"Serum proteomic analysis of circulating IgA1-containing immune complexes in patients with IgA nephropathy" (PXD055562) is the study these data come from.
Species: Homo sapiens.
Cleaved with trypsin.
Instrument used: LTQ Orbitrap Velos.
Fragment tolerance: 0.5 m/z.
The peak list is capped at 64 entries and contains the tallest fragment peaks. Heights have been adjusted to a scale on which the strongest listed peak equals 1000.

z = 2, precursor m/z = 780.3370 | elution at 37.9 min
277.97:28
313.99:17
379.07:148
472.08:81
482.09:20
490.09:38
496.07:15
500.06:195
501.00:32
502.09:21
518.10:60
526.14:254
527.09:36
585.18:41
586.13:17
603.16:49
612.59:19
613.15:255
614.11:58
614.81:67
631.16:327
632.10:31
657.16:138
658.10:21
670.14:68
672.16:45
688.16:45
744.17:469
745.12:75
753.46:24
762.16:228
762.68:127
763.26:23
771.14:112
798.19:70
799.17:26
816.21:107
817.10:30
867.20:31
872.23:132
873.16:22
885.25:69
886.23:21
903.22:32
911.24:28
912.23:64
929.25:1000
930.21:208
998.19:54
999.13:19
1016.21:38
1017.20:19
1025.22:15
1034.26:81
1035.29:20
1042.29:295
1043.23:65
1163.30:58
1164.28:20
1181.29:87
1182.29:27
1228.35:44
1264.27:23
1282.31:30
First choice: ESDWLGQSMFTCR
Conf.: almost certain, 99%
Modified residues: none
Elemental formula: C66H98N18O22S2
Mass error: +3.2 ppm
Backbone bonds with an ion: 10 of 12
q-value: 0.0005
Protein match: Immunoglobulin heavy constant mu (IGHM, P01871)
Protein positions: 186-198
Protein's organism: Homo sapiens
Order not fixed by the main ion series: E1-S2, C12-R13
Peak annotations: 277.97 = y2, 379.07 = y3, 526.14 = y4, 657.16 = y5, 744.17 = y6, 872.23 = y7, 929.25 = y8, 1042.29 = y9, 1228.35 = y10, 614.81 = y10++, 672.16 = y11++, 518.10 = b4, 631.16 = b5, 688.16 = b6, 816.21 = b7, 903.22 = b8, 1034.26 = b9, 1181.29 = b10, 1282.31 = b11, 911.24 = y8-H2O, 912.23 = y8-NH3, 313.99 = b3-H2O, 500.06 = b4-H2O, 613.15 = b5-H2O, 670.14 = b6-H2O, 798.19 = b7-H2O, 885.25 = b8-H2O, 1016.21 = b9-H2O, 1163.30 = b10-H2O, 490.09 = a4, 603.16 = a5, 771.14 = precursor-H2O++, 527.09 = y4 13C, 614.11 = b5-H2O 13C, 632.10 = b5 13C, 658.10 = y5 13C, 745.12 = y6 13C, 817.10 = b7 13C, 873.16 = y7 13C, 930.21 = y8 13C, 1035.29 = b9 13C, 1043.23 = y9 13C, 1182.29 = b10 13C